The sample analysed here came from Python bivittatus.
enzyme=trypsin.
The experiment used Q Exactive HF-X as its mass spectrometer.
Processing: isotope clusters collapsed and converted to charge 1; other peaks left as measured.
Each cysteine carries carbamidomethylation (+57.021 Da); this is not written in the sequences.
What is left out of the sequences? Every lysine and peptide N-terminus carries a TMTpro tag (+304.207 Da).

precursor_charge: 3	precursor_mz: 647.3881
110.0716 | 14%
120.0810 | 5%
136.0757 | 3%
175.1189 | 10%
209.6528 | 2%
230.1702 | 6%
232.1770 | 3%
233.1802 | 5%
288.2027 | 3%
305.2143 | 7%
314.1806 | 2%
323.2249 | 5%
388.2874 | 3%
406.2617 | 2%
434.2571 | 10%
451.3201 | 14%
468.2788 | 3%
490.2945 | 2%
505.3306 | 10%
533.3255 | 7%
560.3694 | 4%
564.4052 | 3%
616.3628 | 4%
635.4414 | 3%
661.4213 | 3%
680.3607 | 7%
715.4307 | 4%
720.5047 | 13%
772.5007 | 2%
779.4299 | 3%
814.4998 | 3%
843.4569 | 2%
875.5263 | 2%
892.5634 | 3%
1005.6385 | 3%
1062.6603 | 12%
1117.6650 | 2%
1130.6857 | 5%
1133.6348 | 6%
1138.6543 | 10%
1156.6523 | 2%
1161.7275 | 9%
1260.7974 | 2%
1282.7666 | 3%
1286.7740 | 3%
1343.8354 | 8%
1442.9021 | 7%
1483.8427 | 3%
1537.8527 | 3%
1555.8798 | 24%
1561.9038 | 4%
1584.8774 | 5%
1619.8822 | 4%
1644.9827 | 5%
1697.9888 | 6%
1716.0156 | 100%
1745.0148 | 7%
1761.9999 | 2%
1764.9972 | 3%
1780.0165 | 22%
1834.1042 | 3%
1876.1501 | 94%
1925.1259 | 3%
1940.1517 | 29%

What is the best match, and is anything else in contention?
EVM[Oxidation]VVGIGDKLR
ID confidence: 99%

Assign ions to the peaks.
175.1189 y1 +R; 288.2027 y2 +L; 720.5047 y3 +K; 1005.6385 y6 +IGD; 1062.6603 y7 +G; 1161.7275 y8 +V; 1260.7974 y9 +V; 434.2571 b1 +E; 533.3255 b2 +V; 680.3607 b3 +M[Oxidation]; 779.4299 b4 +V; 875.5263 y5-NH3; 1343.8354 y10-CH4SO; 1442.9021 y11-CH4SO; 616.3628 b3-CH4SO; 715.4307 b4-CH4SO; 814.4998 b5-CH4SO; 1156.6523 b9-CH4SO; 406.2617 a1; 505.3306 a2; 1940.1517 prec; 305.2143 tag ion

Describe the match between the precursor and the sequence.
Theory gives m/z 647.3880; the error is then +0.2 ppm.

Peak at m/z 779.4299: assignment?
Identity of m/z 779.4299: b4 - the first 4 residues (EVMV), charge 1+.

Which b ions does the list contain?
b1, b2, b3 and b4.